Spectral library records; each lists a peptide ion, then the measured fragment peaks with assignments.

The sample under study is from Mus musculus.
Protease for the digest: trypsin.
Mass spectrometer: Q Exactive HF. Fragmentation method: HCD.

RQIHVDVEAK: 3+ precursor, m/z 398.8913
101.071 <0.059> = imm(Q)
102.055 <0.090> = imm(E)
104.053 <0.078>
110.072 <0.895> = imm(H)
112.087 <0.057> = imm(R-NH3)
120.081 <0.137>
129.066 <0.060>
129.102 <0.669> = y1-H2O
130.086 <0.422> = y1-NH3
136.075 <0.102>
147.113 <0.504> = y1
157.109 <0.057>
173.093 <0.057>
199.181 <0.080>
201.123 <0.050> = y2-NH3
203.121 <0.080>
215.103 <0.093> = internal VD
218.150 <0.368> = y2
218.551 <0.358>
246.184 <0.055>
254.161 <0.364>
257.125 <0.052>
262.152 <0.069>
268.160 <0.316> = b4++
285.167 <0.172> = b2
287.438 <0.047>
301.302 <0.084>
301.343 <0.064>
313.173 <0.047>
317.692 <0.070> = b5++
329.184 <0.058> = y3-H2O
347.193 <0.058> = y3
366.692 <0.076> = b6-NH3++
367.217 <0.066>
370.256 <0.599> = a3
375.205 <1.000> = b6++
375.254 <0.055>
377.221 <0.115>
381.225 <0.048> = b3-NH3
386.250 <0.073>
390.247 <0.186>
410.741 <0.209>
417.233 <0.053>
424.741 <0.222> = b7++
430.204 <0.149>
440.245 <0.075>
446.264 <0.052> = y4
468.238 <0.095>
478.254 <0.055>
483.249 <0.066>
488.295 <0.050>
489.262 <0.140> = b8++
490.247 <0.069>
492.257 <0.077>
492.752 <0.060>
503.327 <0.167>
513.245 <0.084>
535.312 <0.313> = b4
553.328 <0.062>
561.289 <0.134> = y5
571.318 <0.105>
599.324 <0.080>
660.355 <0.142> = y6
749.402 <0.075> = b6
Certainty: 0.99

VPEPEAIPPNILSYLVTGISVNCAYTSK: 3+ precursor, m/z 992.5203
129.103 <0.039> = y1-H2O
136.076 <0.560> = imm(Y)
147.113 <0.061> = y1
201.123 <0.053> = internal LS
227.103 <0.037> = internal PE
234.145 <0.088> = y2
251.103 <0.030> = internal SY
277.154 <0.036> = internal YL
296.197 <0.079>
298.140 <0.047> = internal PEA
301.320 <0.070>
309.156 <0.101> = internal PPN
326.171 <0.048> = b3
335.192 <0.180> = y3
364.188 <0.046> = internal LSY
394.244 <0.058>
411.225 <0.052> = internal PEAI
422.240 <0.126> = internal IPPN
453.199 <0.031> = internal PEPE
498.256 <0.163> = y4
499.252 <0.039>
510.294 <0.067>
522.773 <0.082>
524.234 <0.051> = internal PEPEA
535.323 <0.109> = internal PPNIL
565.315 <0.042>
569.291 <0.065> = y5
579.313 <0.566>
604.345 <0.458>
622.357 <0.087> = internal PPNILS
623.292 <0.067>
635.855 <0.261>
637.318 <0.116> = internal PEPEAI
661.855 <0.035>
670.365 <0.298>
672.300 <0.071> = y6
679.373 <0.156>
708.393 <0.076> = a7
736.387 <1.000> = b7
751.897 <0.298>
767.411 <0.051>
786.341 <0.192> = y7
817.445 <0.080>
833.441 <0.035> = b8
885.412 <0.201> = y8
898.502 <0.069>
917.500 <0.036>
972.444 <0.465> = y9
997.567 <0.071>
1044.536 <0.373> = b10
1080.614 <0.040>
1085.529 <0.177> = y10
1098.617 <0.038>
1099.601 <0.033>
1142.551 <0.446> = y11
1157.622 <0.169> = b11
1243.597 <0.380> = y12
1270.709 <0.063> = b12
1339.724 <0.275> = b13-H2O
1342.669 <0.189> = y13
1357.724 <0.042> = b13
1455.745 <0.047> = y14
1456.771 <0.038>
1520.808 <0.045> = b14
Certainty: 0.95

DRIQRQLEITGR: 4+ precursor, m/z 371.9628
101.071 <0.073> = imm(Q)
102.055 <0.217> = imm(E)
110.072 <0.229>
112.087 <0.086> = imm(R-NH3)
120.081 <0.510>
129.055 <0.182>
129.102 <0.239>
130.050 <0.095>
130.087 <0.141>
136.076 <0.179>
147.113 <0.242>
158.092 <0.190> = y1-NH3
159.077 <0.069>
175.119 <0.300> = y1
187.145 <0.073>
197.129 <0.142>
199.180 <0.079>
200.637 <0.355>
215.116 <0.080> = y2-NH3
215.139 <0.089>
216.651 <0.707>
232.141 <0.351> = y2
254.161 <0.096>
255.110 <0.100> = b2-NH3
261.061 <0.125>
262.062 <0.636>
272.172 <0.210>
274.172 <0.073>
278.129 <0.100>
280.074 <0.098>
285.009 <0.097>
286.009 <0.392>
301.322 <0.208>
304.157 <0.111>
314.691 <0.099>
316.161 <0.081> = y3-NH3
333.188 <0.966> = y3
335.194 <0.283> = b5++
354.065 <0.330>
356.071 <0.839>
385.221 <0.204> = b3
390.708 <0.078> = b6-NH3++
399.222 <0.488> = b6++
400.268 <0.493>
401.179 <0.071>
407.171 <0.080>
433.253 <0.082>
441.767 <0.465>
446.272 <0.280> = y4
447.264 <0.077>
448.775 <0.112>
452.224 <0.164>
455.765 <0.404> = b7++
462.773 <0.073>
502.310 <0.109>
506.288 <0.547>
520.286 <1.000> = b8++
571.285 <0.127>
573.342 <0.111>
599.292 <0.099>
600.292 <0.145>
684.361 <0.077>
712.434 <0.091>
713.436 <0.151>
Certainty: 0.99